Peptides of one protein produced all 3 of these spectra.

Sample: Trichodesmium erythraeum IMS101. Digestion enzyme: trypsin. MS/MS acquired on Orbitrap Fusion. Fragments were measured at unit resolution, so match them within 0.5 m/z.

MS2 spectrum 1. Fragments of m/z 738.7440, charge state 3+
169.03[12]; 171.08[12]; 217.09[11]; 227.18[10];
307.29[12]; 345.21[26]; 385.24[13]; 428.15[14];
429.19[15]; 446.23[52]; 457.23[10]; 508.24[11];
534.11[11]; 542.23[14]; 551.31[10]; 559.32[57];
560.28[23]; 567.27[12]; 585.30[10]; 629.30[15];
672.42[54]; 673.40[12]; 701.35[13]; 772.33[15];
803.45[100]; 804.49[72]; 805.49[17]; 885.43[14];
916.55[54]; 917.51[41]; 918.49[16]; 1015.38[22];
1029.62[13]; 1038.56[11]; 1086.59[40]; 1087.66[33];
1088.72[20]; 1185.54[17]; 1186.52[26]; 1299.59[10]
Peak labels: y3 345.21, b4-18 428.15, y4-17 or b4-17 429.19, y4 446.23, b10^2+ 508.24, b5-17 or y5-17 542.23, y5 559.32, y5 isotope 560.28, y6 672.42, y6 isotope 673.40, b7 701.35, b8 772.33, y7 803.45, b17^2+ or y17^2+ 885.43, y8 916.55, b10 1015.38, y9 1029.62, y10 1086.59, y10 isotope 1087.66, b12 1185.54
Candidates:
- DKDSIAAANELGLIMILTGIR: 99%

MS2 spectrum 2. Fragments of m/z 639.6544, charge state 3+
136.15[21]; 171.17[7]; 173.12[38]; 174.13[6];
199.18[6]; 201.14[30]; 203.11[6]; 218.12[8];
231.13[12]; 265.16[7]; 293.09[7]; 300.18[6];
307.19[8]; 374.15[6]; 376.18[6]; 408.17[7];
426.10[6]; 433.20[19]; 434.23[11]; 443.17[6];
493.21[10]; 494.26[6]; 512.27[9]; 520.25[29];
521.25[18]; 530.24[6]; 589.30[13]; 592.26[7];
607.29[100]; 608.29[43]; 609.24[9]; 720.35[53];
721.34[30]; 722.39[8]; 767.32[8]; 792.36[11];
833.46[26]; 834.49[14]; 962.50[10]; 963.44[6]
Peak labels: immonium Y 136.15, a2 173.12, b2 201.14, y2 218.12, b3 300.18, y4 376.18, y9-18^2+ 408.17, y5 433.20, b5-18 512.27, y6 520.25, b5 530.24, y7-18 589.30, y7 607.29, y7 isotope 608.29, y8 720.35, y8 isotope 721.34, b7 792.36, y9 833.46, y9 isotope 834.49, y10 962.50, y10 isotope 963.44
Candidates:
- SLVTEFDYEIISSGGTAK: 99%

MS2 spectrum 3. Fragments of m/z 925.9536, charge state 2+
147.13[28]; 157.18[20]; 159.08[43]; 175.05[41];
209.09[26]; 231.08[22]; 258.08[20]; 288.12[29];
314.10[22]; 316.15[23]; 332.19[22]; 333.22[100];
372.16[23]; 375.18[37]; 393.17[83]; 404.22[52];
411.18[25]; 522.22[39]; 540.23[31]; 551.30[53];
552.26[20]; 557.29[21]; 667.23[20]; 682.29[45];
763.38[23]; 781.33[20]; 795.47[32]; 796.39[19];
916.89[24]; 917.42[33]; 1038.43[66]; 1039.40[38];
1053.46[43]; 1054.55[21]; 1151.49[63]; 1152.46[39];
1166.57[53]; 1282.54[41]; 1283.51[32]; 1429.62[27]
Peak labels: y1 147.13, immonium W 159.08, b2-17 209.09, y2-17 316.15, y2 333.22, y3 404.22, b4-17 411.18, b5-17 540.23, y4 551.30, y4 isotope 552.26, b5 557.29, b6-18 667.23, y5 682.29, b7-17 781.33, y6 795.47, y6 isotope 796.39, precursor-18^2+ 917.42, b9-18 1038.43, b9-18 isotope 1039.40, y8 1053.46, y8 isotope 1054.55, b10-18 1151.49, b10-18 isotope 1152.46, y9 1166.57, b11-18 1282.54, b11-18 isotope 1283.51, b12-18 1429.62
Candidates:
- QPTTEQIEELMFAWK: 99%

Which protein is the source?
Bifunctional purine biosynthesis protein PurH (purH, Q116T4).

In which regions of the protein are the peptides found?
SLVTEFDYEIISSGGTAK (21-38), QPTTEQIEELMFAWK (399-413), DKDSIAAANELGLIMILTGIR (493-513).

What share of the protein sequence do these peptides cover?
10% of the sequence (54 out of 517 residues).